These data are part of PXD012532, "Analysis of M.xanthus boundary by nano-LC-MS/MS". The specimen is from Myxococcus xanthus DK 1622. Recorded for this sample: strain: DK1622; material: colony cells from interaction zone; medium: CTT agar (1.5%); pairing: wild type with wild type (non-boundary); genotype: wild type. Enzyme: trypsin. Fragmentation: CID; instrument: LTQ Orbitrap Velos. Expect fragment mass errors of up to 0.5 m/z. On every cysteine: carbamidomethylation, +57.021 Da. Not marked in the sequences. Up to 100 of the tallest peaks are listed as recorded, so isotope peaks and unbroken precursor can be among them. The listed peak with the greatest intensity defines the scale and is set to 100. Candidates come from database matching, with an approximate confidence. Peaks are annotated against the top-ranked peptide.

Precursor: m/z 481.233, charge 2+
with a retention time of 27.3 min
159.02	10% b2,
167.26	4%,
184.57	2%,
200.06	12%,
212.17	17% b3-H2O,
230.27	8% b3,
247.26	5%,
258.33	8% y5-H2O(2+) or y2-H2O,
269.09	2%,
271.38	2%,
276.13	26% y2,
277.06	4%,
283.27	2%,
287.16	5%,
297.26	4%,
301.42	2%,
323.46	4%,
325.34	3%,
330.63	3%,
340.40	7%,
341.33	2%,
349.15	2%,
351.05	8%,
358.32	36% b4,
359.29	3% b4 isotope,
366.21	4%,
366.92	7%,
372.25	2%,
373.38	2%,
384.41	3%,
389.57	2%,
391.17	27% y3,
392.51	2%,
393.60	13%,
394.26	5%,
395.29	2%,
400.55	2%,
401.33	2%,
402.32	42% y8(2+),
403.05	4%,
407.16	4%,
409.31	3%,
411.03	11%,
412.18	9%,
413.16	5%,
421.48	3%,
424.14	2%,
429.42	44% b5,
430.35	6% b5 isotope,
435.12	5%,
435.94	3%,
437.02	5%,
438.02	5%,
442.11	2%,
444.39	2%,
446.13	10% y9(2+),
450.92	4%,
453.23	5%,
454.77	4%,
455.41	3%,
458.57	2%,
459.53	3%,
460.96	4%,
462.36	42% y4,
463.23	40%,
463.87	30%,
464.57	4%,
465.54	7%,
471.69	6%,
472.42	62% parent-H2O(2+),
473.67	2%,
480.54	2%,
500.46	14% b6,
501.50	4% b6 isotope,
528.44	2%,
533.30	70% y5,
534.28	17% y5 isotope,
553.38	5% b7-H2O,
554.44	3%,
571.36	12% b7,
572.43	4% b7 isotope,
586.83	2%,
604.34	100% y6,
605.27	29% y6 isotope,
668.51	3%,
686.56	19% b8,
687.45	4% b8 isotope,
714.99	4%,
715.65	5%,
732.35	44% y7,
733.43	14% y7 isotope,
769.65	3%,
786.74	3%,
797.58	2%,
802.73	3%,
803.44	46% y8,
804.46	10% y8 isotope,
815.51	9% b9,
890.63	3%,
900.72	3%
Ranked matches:
* ASAQAAADEK: near certain, 99%
Monoisotopic mass: 960.4512 Da | Matched intensity: 69% | Source protein: AMIN domain-containing protein (MXAN_2707, Q1D8U9) | Order not shown by the fragments: none